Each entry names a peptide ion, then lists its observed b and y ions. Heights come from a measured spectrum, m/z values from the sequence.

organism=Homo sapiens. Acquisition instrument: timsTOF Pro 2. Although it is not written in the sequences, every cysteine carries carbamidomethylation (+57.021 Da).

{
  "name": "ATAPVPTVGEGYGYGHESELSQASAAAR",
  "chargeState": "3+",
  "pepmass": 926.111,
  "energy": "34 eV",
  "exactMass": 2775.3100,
  "mass_to_charge": [244.129, 246.156, 341.182, 440.250, 546.299, 638.351, 737.419, 761.390, 794.441, 817.382, 843.892, 874.474, 898.914, 923.483, 927.424, 951.929, 980.505, 1020.456, 1069.990, 1090.549, 1116.016, 1120.514, 1169.041, 1219.591, 1267.101, 1302.620],
  "RelativeIntensity": [41, 100, 79, 65, 10, 55, 21, 44, 55, 10, 29, 28, 67, 24, 55, 27, 21, 34, 24, 51, 44, 26, 74, 49, 24, 44],
  "ann": ["b3+", "y2+", "b4+", "b5+", "y6+", "b7+", "b8+", "y8+", "b9+", "y16++", "b17++", "y9+", "y17++", "b10+", "y18++", "b19++", "b11+", "y20++", "y21++", "y11+", "b22++", "y22++", "y23++", "y12+", "y25++", "y26++"]
}

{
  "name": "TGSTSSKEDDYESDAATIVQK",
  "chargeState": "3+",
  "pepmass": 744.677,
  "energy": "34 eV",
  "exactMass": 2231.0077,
  "mass_to_charge": [275.171, 347.156, 374.240, 434.188, 466.756, 487.324, 531.277, 586.241, 588.372, 612.809, 649.315, 650.762, 659.409, 670.322, 694.278, 730.446, 751.792, 778.358, 787.310, 822.829, 845.473, 873.353, 893.385, 899.921, 932.505, 943.437, 979.429, 993.961, 1008.412, 1037.477, 1043.458, 1061.547, 1065.987, 1171.475, 1300.518, 1502.577],
  "RelativeIntensity": [18, 14, 50, 12, 64, 46, 37, 87, 51, 41, 26, 51, 85, 32, 38, 100, 58, 30, 43, 13, 44, 51, 70, 37, 86, 58, 29, 38, 36, 39, 27, 42, 40, 27, 27, 13],
  "ann": ["y2+", "b4+", "y3+", "b5+", "y9++", "y4+", "y10++", "b11++", "y5+", "y11++", "b7+", "b12++", "y6+", "y12++", "b13++", "y7+", "b14++", "b8+", "b15++", "b16++", "y8+", "b17++", "b9+", "y16++", "y9+", "y17++", "b19++", "y18++", "b10+", "y19++", "b20++", "y10+", "y20++", "b11+", "b12+", "b14+"]
}

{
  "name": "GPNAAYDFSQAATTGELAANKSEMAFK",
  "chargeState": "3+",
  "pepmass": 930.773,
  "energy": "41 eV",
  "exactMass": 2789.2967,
  "mass_to_charge": [269.124, 294.181, 340.162, 411.199, 548.776, 574.262, 689.289, 698.350, 712.333, 834.917, 836.357, 870.435, 923.389, 934.465, 954.471, 977.981, 1025.508, 1051.515, 1096.546, 1109.028, 1190.560, 1193.522, 1226.078, 1261.597, 1294.570, 1318.619, 1322.603, 1496.741, 1597.789],
  "RelativeIntensity": [41, 46, 82, 62, 50, 32, 35, 51, 42, 18, 48, 50, 18, 7, 18, 56, 34, 100, 35, 30, 62, 31, 45, 27, 15, 49, 32, 7, 8],
  "ann": ["b3+", "y2+", "b4+", "b5+", "y10++", "b6+", "b7+", "y13++", "y6+", "y16++", "b8+", "y17++", "b9+", "y18++", "y8+", "y19++", "y9+", "y20++", "y10+", "y21++", "y22++", "b12+", "y23++", "y24++", "b13+", "y25++", "b26++", "y14+", "y15+"]
}

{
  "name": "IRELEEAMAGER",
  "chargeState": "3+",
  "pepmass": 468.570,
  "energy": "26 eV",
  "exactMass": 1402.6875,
  "mass_to_charge": [216.614, 361.183, 385.706, 432.220, 512.319, 522.263, 563.261, 634.298, 641.362, 763.340, 770.404, 841.441, 892.383, 972.482],
  "RelativeIntensity": [8, 38, 66, 56, 30, 18, 78, 9, 46, 45, 100, 86, 29, 28],
  "ann": ["y4++", "y3+", "b6++", "y4+", "b4+", "b9++", "y5+", "y6+", "b5+", "y7+", "b6+", "b7+", "y8+", "b8+"]
}